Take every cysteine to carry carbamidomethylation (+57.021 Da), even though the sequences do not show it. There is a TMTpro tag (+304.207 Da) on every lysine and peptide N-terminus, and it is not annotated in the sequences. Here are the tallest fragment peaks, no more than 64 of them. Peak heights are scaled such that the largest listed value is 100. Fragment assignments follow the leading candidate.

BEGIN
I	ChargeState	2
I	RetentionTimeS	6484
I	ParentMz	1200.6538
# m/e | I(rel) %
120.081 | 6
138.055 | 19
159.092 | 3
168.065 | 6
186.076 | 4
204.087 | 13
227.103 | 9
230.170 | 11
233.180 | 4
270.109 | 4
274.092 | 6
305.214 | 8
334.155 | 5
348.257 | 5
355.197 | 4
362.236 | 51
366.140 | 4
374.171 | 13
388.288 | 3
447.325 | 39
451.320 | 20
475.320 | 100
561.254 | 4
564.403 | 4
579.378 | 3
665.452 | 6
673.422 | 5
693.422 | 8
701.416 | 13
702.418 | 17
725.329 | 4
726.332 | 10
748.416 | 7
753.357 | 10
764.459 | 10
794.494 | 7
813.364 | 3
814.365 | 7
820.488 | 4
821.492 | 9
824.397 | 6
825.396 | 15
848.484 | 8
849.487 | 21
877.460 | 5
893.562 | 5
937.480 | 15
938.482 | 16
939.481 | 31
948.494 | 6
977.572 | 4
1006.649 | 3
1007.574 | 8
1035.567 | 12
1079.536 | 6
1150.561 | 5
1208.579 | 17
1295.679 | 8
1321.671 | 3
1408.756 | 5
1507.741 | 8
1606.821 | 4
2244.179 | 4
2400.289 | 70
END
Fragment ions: 451.320 y1 +K, 564.403 y2 +L, 665.452 y3 +T, 794.494 y4 +E, 893.562 y5 +V, 1006.649 y6 +L, 362.236 b1 +G, 748.416 b5, 877.460 b6 +E, 948.494 b7 +A, 1079.536 b8 +M, 1208.579 b9 +E, 1507.741 b11 +WL, 1606.821 b12 +V, 2400.289 p, 159.092 W immonium, 305.214 whole tag
Top candidate: GTGLDEAMEWLVETLK 99%
Modifications: only the fixed ones | Monoisotopic mass: 2399.2903 Da | Mass error: +1.1 ppm | Intensity explained: 31% | Bonds covered: 12 of 15 | Measured neutral mass: 2399.293 Da

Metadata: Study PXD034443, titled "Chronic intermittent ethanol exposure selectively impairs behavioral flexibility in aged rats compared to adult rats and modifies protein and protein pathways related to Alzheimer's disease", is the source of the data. Taxon: Rattus norvegicus. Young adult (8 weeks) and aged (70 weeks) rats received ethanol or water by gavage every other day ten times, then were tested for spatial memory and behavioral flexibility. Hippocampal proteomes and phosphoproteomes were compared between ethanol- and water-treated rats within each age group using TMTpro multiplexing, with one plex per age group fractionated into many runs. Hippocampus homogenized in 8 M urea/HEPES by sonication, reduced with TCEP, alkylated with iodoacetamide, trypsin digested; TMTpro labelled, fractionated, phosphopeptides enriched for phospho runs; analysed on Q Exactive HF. Recorded for this sample: material: hippocampus; time: young adult (8 weeks old at start); tmt mix: ethanol gavage and water gavage rats; fraction: 8. The protease here was trypsin. Recorded on Q Exactive HF.